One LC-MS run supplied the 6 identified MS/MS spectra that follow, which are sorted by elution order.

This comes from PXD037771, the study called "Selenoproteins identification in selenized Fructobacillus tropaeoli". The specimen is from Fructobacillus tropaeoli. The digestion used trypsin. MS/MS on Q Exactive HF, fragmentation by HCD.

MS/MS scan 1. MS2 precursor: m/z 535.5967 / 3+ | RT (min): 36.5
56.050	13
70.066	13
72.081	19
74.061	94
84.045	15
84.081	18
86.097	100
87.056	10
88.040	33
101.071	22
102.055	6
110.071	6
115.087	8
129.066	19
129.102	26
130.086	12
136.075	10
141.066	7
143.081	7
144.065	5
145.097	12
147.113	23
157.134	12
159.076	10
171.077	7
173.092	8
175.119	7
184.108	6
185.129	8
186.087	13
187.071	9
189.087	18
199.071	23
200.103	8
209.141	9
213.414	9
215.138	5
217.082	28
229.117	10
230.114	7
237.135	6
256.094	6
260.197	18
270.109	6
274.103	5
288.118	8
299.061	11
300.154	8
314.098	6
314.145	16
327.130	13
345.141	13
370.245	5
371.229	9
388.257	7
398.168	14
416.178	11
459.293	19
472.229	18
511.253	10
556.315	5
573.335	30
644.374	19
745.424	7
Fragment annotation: 147.113 y1, 74.061 y1++, 388.257 y4, 573.335 y6, 217.082 b2, 129.102 y1-H2O, 130.086 y1-NH3, 370.245 y4-H2O, 371.229 y4-NH3, 556.315 y6-NH3, 199.071 b2-H2O, 314.098 b3-H2O, 189.087 a2, 416.178 DQAT internal, 72.081 imm(V), 84.045 imm(E-H2O), 84.081 imm(K-NH3), 86.097 imm(L/I), 87.056 imm(N), 88.040 imm(D), 101.071 imm(Q), 102.055 imm(E)
Possible sequences: {"SEDADQATTIANAVAK": "90%"}
Mods: none
Matched intensity: 55%
Bonds covered: 4 of 15
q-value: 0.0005
Residues the ladder does not order: S1-E2, D3-I10, A11-N12, A13-A15

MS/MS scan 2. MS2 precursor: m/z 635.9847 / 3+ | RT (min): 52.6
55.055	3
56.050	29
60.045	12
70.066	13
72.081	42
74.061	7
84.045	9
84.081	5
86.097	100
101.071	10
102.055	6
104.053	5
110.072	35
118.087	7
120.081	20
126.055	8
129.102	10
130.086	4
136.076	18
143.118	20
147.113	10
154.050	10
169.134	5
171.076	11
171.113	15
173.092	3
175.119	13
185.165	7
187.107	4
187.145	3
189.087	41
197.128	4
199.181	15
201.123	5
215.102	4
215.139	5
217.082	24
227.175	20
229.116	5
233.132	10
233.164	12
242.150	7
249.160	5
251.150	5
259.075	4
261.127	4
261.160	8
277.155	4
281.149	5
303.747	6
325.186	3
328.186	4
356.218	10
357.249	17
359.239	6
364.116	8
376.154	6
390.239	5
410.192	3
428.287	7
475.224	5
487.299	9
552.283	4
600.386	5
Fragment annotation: 175.119 y1, 359.239 y3, 487.299 y4, 600.386 y5, 217.082 b2, 364.116 b3, 60.045 a1, 189.087 a2, 187.107 DV-CO internal, 201.123 ID-CO internal, 215.102 DV internal, 229.116 ID internal, 233.132 M[Oxidation]I-CO internal, 242.150 IQ internal, 249.160 YI-CO internal, 251.150 LH internal, 261.127 M[Oxidation]I internal, 277.155 YI internal, 328.186 IDV internal, 376.154 M[Oxidation]ID internal, 475.224 M[Oxidation]IDV internal, 72.081 imm(V), 84.045 imm(E-H2O), 86.097 imm(L/I), 101.071 imm(Q), 102.055 imm(E), 104.053 imm(M), 110.072 imm(H), 136.076 imm(Y)
Possible sequences: {"SEM[Oxidation]IDVLHSDYIQLAR": "90%"}
Mods: oxidation on M3
Matched intensity: 56%
Bonds covered: 6 of 15
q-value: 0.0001
Residues the ladder does not order: S1-E2, I4-Y11, L14-A15

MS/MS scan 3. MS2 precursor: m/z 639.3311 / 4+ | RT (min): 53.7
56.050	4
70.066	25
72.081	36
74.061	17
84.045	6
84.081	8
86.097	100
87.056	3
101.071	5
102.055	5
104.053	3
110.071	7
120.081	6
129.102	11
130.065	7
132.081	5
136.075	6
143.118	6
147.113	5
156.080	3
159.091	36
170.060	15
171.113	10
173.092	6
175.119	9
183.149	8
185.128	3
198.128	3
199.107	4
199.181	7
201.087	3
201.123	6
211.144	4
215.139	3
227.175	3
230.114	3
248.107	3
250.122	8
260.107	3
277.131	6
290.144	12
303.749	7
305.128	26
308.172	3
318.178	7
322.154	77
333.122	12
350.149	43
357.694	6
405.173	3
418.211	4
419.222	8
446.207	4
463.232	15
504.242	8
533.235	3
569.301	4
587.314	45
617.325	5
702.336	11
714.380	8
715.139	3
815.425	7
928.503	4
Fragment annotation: 175.119 y1, 290.144 y2, 405.173 y3, 504.242 y4, 617.325 y5, 714.380 y6, 357.694 y6++, 815.425 y7, 928.503 y8, 171.113 b2, 308.172 b3, 143.118 a2, 70.066 imm(P), 72.081 imm(V), 74.061 imm(T), 84.045 imm(E-H2O), 84.081 imm(K-NH3), 86.097 imm(L/I), 87.056 imm(N), 101.071 imm(Q), 102.055 imm(E), 110.071 imm(H), 136.075 imm(Y)
Possible sequences: {"VAHNYESQDKEVLLLTPLVDDR": "90%"}
Mods: none
Matched intensity: 41%
Bonds covered: 10 of 21
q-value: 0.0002
Residues the ladder does not order: V1-A2, N4-L14

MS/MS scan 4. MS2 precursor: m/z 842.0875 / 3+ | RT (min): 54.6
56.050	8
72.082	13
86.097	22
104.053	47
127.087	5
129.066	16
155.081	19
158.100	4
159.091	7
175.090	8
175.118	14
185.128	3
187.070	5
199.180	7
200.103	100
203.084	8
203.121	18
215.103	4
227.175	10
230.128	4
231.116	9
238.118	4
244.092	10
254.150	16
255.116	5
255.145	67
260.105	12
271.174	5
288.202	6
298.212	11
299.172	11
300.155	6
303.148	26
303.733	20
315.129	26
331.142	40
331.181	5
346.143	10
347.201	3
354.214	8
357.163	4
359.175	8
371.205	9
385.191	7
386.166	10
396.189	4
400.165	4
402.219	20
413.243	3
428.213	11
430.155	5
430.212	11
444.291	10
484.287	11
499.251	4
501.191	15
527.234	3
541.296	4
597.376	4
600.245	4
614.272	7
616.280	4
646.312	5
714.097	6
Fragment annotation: 175.118 y1, 288.202 y2, 444.291 y4, 129.066 b2, 200.103 b3, 331.142 b4, 430.212 b5, 616.280 b7, 271.174 y2-NH3, 303.148 a4, 402.219 a5, 244.092 DAG internal, 260.105 GAM internal, 298.212 AII internal, 300.155 DAI internal, 315.129 DAGA internal, 346.143 MVD internal, 359.175 GAMV internal, 72.082 imm(V), 86.097 imm(L/I), 104.053 imm(M)
Possible sequences: {"AGAMVDAGADAIILDSAHGQSEGVLR": "90%"}
Mods: none
Matched intensity: 52%
Bonds covered: 8 of 25
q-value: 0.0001
Residues the ladder does not order: A1-G2, D6-A7, G8-E22, G23-V24

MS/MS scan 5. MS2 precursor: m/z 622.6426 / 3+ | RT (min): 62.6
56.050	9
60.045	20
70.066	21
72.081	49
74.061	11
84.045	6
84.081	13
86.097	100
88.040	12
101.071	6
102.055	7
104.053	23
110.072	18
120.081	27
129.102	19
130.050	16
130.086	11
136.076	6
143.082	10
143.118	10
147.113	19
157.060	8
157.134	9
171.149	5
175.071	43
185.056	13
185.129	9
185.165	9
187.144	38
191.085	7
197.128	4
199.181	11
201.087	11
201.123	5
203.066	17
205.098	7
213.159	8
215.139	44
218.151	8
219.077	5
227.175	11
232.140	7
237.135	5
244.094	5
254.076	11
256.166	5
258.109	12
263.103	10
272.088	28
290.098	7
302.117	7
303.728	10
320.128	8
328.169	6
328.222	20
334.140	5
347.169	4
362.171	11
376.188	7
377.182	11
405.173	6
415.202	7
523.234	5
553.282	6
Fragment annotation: 147.113 y1, 74.061 y1++, 218.151 y2, 553.282 y5, 203.066 b2, 290.098 b3, 129.102 y1-H2O, 130.086 y1-NH3, 201.123 y2-NH3, 185.056 b2-H2O, 272.088 b3-H2O, 88.040 a1, 175.071 a2, 185.165 LV-CO internal, 187.144 TL-CO internal, 197.128 TL-H2O internal, 199.181 LL-CO internal, 205.098 GF internal, 213.159 LV internal, 215.139 TL internal, 227.175 LL internal, 302.117 SMT-H2O internal, 320.128 SMT internal, 328.222 TLL internal, 60.045 imm(S), 72.081 imm(V), 84.045 imm(E-H2O), 84.081 imm(K-NH3), 86.097 imm(L/I), 102.055 imm(E), 104.053 imm(M), 110.072 imm(H), 120.081 imm(F)
Possible sequences: {"DSSMTLLVVTHEMGFAK": "90%"}
Mods: none
Matched intensity: 71%
Bonds covered: 5 of 16
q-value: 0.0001
Residues the ladder does not order: D1-S2, M4-E12, M13-F15

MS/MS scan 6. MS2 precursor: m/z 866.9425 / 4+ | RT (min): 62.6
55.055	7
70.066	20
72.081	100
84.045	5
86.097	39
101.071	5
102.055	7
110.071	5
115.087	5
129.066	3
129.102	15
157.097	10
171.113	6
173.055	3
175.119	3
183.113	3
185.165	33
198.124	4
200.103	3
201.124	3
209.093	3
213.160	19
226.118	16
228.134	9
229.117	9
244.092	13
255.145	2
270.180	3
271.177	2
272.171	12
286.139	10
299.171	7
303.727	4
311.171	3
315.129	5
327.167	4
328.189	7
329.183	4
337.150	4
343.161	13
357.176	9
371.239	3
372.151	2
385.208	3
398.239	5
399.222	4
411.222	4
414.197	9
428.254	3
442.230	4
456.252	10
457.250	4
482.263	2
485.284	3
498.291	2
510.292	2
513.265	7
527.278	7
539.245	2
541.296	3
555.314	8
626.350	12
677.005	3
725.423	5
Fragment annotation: 175.119 y1, 272.171 y2, 371.239 y3, 485.284 y4, 213.160 b2, 328.189 b3, 385.208 b4, 456.252 b5, 555.314 b6, 626.350 b7, 725.423 b8, 255.145 y2-NH3, 185.165 a2, 129.066 GA internal, 129.102 GV-CO internal, 157.097 GV internal, 171.113 AV internal, 173.055 DG internal, 183.113 TV-H2O internal, 198.124 PQ-CO internal, 200.103 QA internal, 201.124 TV internal, 226.118 PQ internal, 228.134 GAV internal, 229.117 LD internal, 244.092 DGA internal, 270.180 VAV internal, 286.139 LDG internal, 299.171 GAVA internal, 311.171 NVP internal, 315.129 DGAA internal, 327.167 PQT internal, 343.161 DGAV internal, 357.176 LDGA internal, 399.222 AVLD internal, 70.066 imm(P), 72.081 imm(V), 84.045 imm(E-H2O), 86.097 imm(L/I), 101.071 imm(Q), 102.055 imm(E), 110.071 imm(H)
Possible sequences: {"VLDGAVAVLDGAAGVEPQTETVWHQATTYNVPR": "90%"}
Mods: none
Matched intensity: 84%
Bonds covered: 11 of 32
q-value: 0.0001
Residues the ladder does not order: V1-L2, L9-Y29